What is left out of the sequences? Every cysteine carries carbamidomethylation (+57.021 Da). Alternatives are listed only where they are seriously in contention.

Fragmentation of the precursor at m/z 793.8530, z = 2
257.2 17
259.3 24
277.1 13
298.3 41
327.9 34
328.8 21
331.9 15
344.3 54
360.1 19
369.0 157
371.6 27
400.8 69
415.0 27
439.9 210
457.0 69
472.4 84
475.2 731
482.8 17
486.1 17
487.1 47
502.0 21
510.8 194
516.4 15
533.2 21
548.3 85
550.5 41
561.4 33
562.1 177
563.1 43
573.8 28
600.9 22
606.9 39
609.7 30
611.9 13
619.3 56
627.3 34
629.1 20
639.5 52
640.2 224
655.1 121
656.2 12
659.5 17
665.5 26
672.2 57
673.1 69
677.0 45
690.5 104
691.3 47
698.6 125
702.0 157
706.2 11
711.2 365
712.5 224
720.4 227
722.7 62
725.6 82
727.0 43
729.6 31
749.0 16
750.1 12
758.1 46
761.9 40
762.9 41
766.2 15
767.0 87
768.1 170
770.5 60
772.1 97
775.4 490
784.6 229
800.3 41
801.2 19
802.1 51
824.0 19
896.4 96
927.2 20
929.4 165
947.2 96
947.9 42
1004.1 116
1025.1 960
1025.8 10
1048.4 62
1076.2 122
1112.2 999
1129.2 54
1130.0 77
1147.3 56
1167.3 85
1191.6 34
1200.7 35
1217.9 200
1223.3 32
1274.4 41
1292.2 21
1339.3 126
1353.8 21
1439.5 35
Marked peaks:
y4	475.2
y5 +S	562.1
y8 +KQE	947.2
y9 +E	1076.2
y10 +A	1147.3
y11^2+ +A	609.7
b4	369.0
b5 +A	439.9
b6 +A	510.8
b7 +E	640.2
b8 +K	768.1
b10 +QE	1025.1
b11 +S	1112.2
b14 +PTE	1439.5
b14^2+	720.4
y4-H2O	457.0
y6-H2O	673.1
y7-NH3	802.1
y10-H2O	1129.2
b13-H2O	1292.2
b14-H2O^2+	711.2
parent-H2O^2+	784.6
y5 13C	563.1
Possible sequences: {"[-17.0265]-QAADAAEKQESPTEE": "99%"}
Formula: C64H99N17O30
Theoretical neutral mass: 1585.6744 Da
Share of listed intensity explained: 55%
Bonds covered: 8 of 14
Protein: Protein translocase subunit SecA (secA, A0A2T5IMH3)
Location: 835-849
Protein's organism: Trichococcus patagoniensis
Residues whose order the peaks leave open: Q1-D4, Q9-E10, P12-E14

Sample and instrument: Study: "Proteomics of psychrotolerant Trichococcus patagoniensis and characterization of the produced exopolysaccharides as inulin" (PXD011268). The biological source of the sample is Trichococcus patagoniensis. The proteins were cleaved with trypsin. Note that the data were acquired on LTQ Orbitrap with CID fragmentation. Low-resolution MS/MS; allow 0.5 m/z on fragment masses.